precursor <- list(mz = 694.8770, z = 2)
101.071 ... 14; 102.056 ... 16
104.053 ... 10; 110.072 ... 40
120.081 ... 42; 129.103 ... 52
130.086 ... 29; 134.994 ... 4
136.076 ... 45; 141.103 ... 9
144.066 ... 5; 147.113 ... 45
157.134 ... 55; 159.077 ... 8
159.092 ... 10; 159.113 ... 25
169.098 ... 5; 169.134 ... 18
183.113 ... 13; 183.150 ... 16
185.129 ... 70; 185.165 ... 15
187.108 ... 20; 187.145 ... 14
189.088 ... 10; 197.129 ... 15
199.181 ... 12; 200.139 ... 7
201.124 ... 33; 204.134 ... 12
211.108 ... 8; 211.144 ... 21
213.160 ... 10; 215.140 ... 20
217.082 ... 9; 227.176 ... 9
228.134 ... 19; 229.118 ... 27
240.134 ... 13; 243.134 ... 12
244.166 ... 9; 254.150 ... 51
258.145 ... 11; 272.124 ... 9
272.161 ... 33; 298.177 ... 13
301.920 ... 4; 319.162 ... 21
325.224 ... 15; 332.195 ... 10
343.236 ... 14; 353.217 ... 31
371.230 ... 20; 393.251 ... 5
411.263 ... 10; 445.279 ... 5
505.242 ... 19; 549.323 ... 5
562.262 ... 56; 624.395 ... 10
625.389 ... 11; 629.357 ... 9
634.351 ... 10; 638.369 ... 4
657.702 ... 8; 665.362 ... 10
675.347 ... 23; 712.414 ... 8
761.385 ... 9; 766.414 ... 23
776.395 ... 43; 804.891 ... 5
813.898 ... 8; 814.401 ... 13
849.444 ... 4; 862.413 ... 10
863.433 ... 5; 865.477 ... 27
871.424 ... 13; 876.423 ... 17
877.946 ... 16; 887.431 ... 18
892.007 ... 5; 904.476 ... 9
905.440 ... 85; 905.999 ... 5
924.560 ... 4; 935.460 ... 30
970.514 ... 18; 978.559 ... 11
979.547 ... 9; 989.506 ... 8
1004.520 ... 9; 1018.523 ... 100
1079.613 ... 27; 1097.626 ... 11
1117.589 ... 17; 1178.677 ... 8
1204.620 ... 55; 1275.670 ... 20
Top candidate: IASVIETLGWGDK
P(correct): 99%
Chemical formula: C63H101N15O20 | Theoretical neutral mass: 1387.7347 Da | Precursor mass error: +3.4 ppm | Cleavages seen: 11 of 12 | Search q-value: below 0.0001 | From protein: PNMA family member 8B (Pnma8b, G3X9N3) | Position in protein: 372-384 | Observed mass: 1387.739 Da
Assignments: y(1) +K (147.113), y(3) +GD (319.162), y(4) +W (505.242), y(5) +G (562.262), y(6) +L (675.347), y(7) +T (776.395), y(8) +E (905.440), y(9) +I (1018.523), y(10) +V (1117.589), y(11) +S (1204.620), y(12) +A (1275.670), b(2) +IA (185.129), b(3) +S (272.161), b(4) +V (371.230), y(1)-H2O (129.103), y(1)-NH3 (130.086), y(8)-H2O (887.431), b(3)-H2O (254.150), b(4)-H2O (353.217), a(2) (157.134), a(3) (244.166), a(4) (343.236), internal-AS (159.077), internal-SV-CO (159.113), internal-SV-H2O (169.098), internal-VI-CO (185.165), internal-SV (187.108), internal-TL-CO (187.145), internal-TL-H2O (197.129), internal-VI (213.160), internal-TL (215.140), internal-ASV-H2O (240.134), internal-IE (243.134), internal-ASV (258.145), imm E (102.056), imm W (159.092)

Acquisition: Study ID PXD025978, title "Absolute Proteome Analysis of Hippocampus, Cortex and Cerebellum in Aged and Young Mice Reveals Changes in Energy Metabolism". Species: Mus musculus. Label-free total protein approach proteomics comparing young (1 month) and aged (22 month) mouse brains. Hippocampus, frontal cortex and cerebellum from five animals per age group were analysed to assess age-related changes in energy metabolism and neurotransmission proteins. Sample details: strain: C57BL/10J; extract: SDS lysate, MED FASP LysC and trypsin digest. Protein cleavage by trypsin. Precursors were fragmented using HCD; instrument: Q Exactive HF.